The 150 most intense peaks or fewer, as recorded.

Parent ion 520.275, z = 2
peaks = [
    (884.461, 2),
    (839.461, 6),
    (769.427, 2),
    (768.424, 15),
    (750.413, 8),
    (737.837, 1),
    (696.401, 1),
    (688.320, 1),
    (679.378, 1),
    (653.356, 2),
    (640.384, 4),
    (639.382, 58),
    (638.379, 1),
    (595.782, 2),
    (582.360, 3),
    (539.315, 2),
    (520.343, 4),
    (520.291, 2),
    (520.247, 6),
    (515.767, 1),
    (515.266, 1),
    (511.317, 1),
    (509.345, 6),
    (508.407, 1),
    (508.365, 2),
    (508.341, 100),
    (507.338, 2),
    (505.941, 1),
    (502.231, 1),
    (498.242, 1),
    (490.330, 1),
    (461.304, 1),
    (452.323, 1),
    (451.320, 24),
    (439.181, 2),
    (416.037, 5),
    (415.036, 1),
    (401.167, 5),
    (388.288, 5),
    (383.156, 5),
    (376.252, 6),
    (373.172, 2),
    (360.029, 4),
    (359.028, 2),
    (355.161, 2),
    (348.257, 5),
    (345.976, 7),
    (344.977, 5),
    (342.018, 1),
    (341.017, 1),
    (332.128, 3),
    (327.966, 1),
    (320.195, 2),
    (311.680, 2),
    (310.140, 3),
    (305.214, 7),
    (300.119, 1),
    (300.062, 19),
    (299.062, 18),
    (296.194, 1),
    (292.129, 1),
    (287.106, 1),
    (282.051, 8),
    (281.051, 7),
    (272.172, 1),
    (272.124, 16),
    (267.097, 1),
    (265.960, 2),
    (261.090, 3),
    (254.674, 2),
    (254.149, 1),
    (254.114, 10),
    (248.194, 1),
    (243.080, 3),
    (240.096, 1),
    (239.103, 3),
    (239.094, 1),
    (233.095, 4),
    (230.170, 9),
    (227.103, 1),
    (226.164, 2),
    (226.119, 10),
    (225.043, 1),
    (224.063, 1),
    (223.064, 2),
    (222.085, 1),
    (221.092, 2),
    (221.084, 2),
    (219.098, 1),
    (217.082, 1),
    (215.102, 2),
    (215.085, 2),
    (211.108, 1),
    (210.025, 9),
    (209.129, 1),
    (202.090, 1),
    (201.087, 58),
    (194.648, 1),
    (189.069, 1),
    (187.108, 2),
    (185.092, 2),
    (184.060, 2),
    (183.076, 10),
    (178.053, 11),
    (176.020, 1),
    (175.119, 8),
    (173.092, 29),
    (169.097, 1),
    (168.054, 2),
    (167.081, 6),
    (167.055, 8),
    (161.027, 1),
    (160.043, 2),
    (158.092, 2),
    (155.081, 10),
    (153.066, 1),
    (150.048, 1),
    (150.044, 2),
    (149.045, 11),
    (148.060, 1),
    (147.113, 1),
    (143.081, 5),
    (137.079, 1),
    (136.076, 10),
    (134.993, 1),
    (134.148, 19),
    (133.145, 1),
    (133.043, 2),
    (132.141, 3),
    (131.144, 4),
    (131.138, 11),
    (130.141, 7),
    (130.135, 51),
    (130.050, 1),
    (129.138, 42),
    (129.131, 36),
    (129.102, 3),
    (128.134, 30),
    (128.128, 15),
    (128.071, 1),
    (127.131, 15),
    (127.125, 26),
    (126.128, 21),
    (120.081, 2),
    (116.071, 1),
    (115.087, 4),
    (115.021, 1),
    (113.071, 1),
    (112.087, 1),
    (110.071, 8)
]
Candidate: EAAEMGK[TMTpro] - near certain, 98%
Modifications: a TMTpro tag on K7 | Chemical formula: C37[13C]7H75N9[15N]2O15S | Monoisotopic mass: 1038.5340 Da | Explained intensity: 68% | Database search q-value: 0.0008
Assignments:
internal AA-CO 115.09
reporter ion 126.13
reporter ion 127.13
reporter ion 127.13
reporter ion 128.13
reporter ion 128.13
reporter ion 129.13
reporter ion 129.14
reporter ion 130.14
reporter ion 130.14
reporter ion 131.14
reporter ion 131.14
reporter ion 132.14
reporter ion 133.15
reporter ion 134.15
internal AA 143.08
a2 173.09
b2-H2O 183.08
internal MG 189.07
b2 201.09
b2 isotope 202.09
internal EM-CO 233.10
internal EM-H2O 243.08
b3-H2O 254.11
internal EM 261.09
b3 272.12
tag ion 305.21
internal AEM 332.13
a4 373.17
b4-H2O 383.16
b4 401.17
y1 451.32
y1 isotope 452.32
y2-H2O 490.33
y2 508.34
y2 isotope 509.35
y3 639.38
y3 isotope 640.38
y4-H2O 750.41
y4 768.42
y4 isotope 769.43
y5 839.46

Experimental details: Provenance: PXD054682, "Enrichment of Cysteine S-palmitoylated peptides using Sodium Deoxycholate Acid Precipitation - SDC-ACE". The study's record names Acyrthosiphon pisum and Mus musculus. Sample conditions: material: tissue membrane protein fraction (pooled TMT mix of six tissues); tmt channels: kidney, heart, brain, liver, brown adipose tissue, white adipose tissue (2 replicates each), tissue mixture; extract: SDC-ACE enriched de-palmitoylated peptides; method: TMTpro labelling, high pH RP fractionation, Orbitrap Exploris 480, HCD; fraction: high pH fraction 04. Protease used: trypsin. MS/MS fragmentation: HCD.